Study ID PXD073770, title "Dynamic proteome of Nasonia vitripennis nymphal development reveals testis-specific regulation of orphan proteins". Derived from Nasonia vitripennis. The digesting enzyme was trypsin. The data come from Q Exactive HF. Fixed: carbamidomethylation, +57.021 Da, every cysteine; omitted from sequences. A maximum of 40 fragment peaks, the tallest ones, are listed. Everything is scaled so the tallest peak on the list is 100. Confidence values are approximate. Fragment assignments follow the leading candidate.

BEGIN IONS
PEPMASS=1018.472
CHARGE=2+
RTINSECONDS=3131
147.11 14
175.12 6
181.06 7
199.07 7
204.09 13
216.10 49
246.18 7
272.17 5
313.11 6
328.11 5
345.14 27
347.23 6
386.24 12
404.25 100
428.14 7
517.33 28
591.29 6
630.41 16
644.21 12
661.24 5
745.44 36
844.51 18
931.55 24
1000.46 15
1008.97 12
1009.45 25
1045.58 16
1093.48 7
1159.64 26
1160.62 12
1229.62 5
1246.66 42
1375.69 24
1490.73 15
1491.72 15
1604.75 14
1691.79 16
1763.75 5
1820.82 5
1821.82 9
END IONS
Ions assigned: 147.11 y1 +K, 246.18 y2 +V, 347.23 y3 +T, 404.25 y4 +G, 517.33 y5 +I, 630.41 y6 +L, 745.44 y7 +D, 844.51 y8 +V, 931.55 y9 +S, 1045.58 y10 +N, 1159.64 y11 +N, 1246.66 y12 +S, 1375.69 y13 +E, 1490.73 y14 +D, 1604.75 y15 +N, 1691.79 y16 +S, 1820.82 y17 +E, 216.10 b2 +SQ, 345.14 b3 +E, 661.24 b6 +SND, 386.24 y4-H2O, 1229.62 y12-NH3, 199.07 b2-NH3, 328.11 b3-NH3, 644.21 b6-NH3, 1009.45 p-H2O^2, 1491.72 y14 M+1, 1821.82 y17 M+1
Possible peptides:
1. SQESNDESNNSVDLIGTVK - very strong, 99%
Modified residues: none | Calculated monoisotopic mass: 2034.9342 Da | Explained intensity: 85% | Cleavages seen: 17 of 18 | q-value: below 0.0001 | From protein: Peptidase M13 N-terminal domain-containing protein (A0A7M7HE42)